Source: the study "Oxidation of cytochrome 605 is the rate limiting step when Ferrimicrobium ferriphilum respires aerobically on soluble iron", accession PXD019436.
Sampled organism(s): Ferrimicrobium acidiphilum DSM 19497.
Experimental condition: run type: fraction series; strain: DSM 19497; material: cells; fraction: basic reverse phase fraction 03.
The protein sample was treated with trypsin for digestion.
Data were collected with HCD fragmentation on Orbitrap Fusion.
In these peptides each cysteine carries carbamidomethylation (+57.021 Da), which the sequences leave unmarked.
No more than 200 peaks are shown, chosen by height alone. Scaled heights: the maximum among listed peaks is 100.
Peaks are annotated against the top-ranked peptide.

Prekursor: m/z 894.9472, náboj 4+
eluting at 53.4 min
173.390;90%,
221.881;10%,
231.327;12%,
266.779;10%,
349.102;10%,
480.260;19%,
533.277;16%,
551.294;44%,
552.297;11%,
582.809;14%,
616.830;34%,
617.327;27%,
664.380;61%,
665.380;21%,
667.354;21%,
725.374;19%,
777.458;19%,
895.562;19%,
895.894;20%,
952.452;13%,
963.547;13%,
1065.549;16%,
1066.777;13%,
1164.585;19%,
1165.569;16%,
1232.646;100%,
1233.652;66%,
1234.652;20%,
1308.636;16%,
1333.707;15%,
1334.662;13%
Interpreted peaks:
480.260 → y4
551.294 → y5
664.380 → y6
777.458 → y7
963.547 → y8
1232.646 → y11
616.830 → y11^2+
1333.707 → y12
667.354 → y12^2+
952.452 → b9
1065.549 → b10
533.277 → b10^2+
1164.585 → b11
582.809 → b11^2+
725.374 → b14^2+
552.297 → y5 13C
617.327 → y11^2+ 13C
665.380 → y6 13C
1233.652 → y11 13C
1234.652 → y11 13C2
Peptide call: SYPHVPGVDLVGEVVSDTSGTFTPGDWIIATGFR, fairly high, 90%
Molecular formula: C163H242N40O51 | Error: +0.7 ppm | Explained intensity: 71% | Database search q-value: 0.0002 | Protein match: Acrylyl-CoA reductase AcuI (acuI, A0A0D8FSF4) | Protein positions: 59-92